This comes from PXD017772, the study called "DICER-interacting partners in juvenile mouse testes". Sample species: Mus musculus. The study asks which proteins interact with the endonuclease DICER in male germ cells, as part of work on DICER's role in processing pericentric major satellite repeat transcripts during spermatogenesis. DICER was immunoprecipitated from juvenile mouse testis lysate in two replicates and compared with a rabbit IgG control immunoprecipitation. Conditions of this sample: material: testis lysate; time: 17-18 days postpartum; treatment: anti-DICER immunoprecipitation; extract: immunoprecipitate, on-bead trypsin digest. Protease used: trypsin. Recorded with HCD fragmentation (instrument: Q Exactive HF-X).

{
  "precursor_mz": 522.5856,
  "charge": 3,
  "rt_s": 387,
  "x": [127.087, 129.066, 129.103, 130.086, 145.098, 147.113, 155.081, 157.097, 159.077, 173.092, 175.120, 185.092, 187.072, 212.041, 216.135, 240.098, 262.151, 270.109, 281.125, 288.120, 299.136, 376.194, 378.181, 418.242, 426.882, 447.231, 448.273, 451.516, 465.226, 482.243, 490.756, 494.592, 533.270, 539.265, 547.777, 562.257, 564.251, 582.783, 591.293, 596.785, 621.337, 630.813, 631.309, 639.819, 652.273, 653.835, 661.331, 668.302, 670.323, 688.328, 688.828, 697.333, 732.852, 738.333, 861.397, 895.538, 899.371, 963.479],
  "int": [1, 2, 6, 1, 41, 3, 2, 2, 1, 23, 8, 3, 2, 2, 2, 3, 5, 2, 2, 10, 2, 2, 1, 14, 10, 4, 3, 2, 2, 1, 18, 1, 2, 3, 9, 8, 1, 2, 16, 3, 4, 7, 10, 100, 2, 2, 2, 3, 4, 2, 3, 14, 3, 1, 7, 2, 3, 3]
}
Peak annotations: 175.120 is y1 +R; 418.242 is y4 +SVG; 533.270 is y5 +D; 670.323 is y6 +H; 490.756 is y9++ +PGR; 547.777 is y10++ +N; 591.293 is y11++ +S; 639.819 is y12++ +P; 426.882 is y12+++; 697.333 is y13++ +D; 465.226 is y13+++; 732.852 is y14++ +A; 173.092 is b2 +TA; 288.120 is b3 +D; 963.479 is y9-NH3; 482.243 is y9-NH3++; 539.265 is y10-NH3++; 582.783 is y11-NH3++; 630.813 is y12-H2O++; 631.309 is y12-NH3++; 688.328 is y13-H2O++; 155.081 is b2-H2O; 270.109 is b3-H2O; 145.098 is a2; 129.103 is int. VG-CO; 157.097 is int. VG; 159.077 is int. AD-CO; 185.092 is int. PS; 187.072 is int. AD; 281.125 is int. PSN-H2O; 299.136 is int. PSN; 688.828 is y13-H2O++ M+1
Top candidate: TADPSNPGRHDSVGR (confident, 99%)
Modified residues: none
Formula: C62H100N24O24
Precursor mass error: +0.5 ppm
Share of listed intensity explained: 82%
Bonds covered: 10 of 14
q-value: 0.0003
From protein: Spermatogenesis-associated serine-rich protein 2 (Spats2, Q8K1N4)
Position in protein: 461-475
Protein's organism: Mus musculus
Measured neutral mass: 1564.735 Da